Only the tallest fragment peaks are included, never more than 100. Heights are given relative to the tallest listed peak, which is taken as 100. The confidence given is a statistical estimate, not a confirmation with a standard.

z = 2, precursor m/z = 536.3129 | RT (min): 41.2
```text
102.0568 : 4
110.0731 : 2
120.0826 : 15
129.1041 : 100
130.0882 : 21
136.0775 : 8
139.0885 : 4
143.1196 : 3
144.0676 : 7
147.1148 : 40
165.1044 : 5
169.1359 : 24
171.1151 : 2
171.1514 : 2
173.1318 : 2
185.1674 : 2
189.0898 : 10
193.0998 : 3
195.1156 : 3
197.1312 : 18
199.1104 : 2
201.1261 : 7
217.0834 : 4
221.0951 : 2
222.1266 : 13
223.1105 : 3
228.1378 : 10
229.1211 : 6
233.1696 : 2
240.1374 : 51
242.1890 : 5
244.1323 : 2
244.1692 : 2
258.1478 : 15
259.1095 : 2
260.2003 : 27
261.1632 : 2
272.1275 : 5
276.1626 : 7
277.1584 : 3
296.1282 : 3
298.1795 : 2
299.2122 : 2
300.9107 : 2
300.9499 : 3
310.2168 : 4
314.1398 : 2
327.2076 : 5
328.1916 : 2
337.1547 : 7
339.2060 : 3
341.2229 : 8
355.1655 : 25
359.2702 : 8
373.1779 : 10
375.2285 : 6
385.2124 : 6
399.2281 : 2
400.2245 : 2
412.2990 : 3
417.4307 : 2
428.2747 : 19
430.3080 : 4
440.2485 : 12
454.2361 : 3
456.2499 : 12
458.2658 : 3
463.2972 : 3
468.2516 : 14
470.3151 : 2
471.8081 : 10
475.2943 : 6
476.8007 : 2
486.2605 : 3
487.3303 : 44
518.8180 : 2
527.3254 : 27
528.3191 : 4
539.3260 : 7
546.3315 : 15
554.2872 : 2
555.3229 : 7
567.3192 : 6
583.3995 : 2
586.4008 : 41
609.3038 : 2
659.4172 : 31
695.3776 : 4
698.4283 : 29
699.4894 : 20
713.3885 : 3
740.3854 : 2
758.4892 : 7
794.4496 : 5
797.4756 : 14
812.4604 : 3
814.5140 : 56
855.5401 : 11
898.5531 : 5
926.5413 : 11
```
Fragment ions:
y1	147.1148
y2	260.2003
y5	475.2943
y6	546.3315
y7	659.4172
y8	758.4892
y9	855.5401
y9^2	428.2747
b2	217.0834
b3	314.1398
y1-H2O	129.1041
y1-NH3	130.0882
y2-H2O	242.1890
y5-NH3	458.2658
y6-H2O	528.3191
b3-H2O	296.1282
a2	189.0898
int. TPV	298.1795
int. PVI	310.2168
int. VIAG	341.2229
Leading candidate: DTPVIAGSALK
Assignment confidence: very high, 99%
Mods: none
Intensity explained: 32%
Bonds covered: 7 of 10
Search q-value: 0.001
Termini: one end was not made by the enzyme

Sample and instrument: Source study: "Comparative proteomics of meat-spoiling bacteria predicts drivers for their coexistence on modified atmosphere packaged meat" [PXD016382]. Conditions of this sample: material: bacterial cells; medium: meat simulation medium; time: exponential growth phase. The digesting enzyme was trypsin. Acquisition: HCD on Q Exactive HF-X.